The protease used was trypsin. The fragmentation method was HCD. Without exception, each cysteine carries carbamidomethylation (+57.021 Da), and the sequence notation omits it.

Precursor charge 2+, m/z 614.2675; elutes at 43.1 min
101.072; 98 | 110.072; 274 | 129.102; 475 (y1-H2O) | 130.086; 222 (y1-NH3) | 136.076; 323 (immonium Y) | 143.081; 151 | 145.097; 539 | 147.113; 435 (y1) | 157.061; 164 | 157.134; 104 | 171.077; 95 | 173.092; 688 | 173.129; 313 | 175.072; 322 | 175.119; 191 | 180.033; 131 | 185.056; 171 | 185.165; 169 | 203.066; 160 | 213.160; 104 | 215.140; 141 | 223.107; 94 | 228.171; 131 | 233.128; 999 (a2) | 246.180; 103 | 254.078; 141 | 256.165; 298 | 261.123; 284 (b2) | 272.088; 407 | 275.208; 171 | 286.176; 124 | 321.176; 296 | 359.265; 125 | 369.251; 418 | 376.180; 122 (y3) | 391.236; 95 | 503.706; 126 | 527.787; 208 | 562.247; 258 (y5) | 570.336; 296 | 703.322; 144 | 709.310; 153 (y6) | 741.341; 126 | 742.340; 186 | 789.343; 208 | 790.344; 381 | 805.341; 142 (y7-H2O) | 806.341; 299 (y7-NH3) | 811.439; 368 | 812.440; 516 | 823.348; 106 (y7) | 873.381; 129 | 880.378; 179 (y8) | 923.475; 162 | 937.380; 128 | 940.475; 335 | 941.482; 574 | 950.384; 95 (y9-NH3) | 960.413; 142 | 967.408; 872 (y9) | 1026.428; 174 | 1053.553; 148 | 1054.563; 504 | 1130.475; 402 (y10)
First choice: PYSGNFGENDK
Certainty: 99%
Modified residues: none; Formula: C53H74N14O20; Explained intensity: 33%; Bond coverage: 8 of 10; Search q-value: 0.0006; Observed mass: 1226.520 Da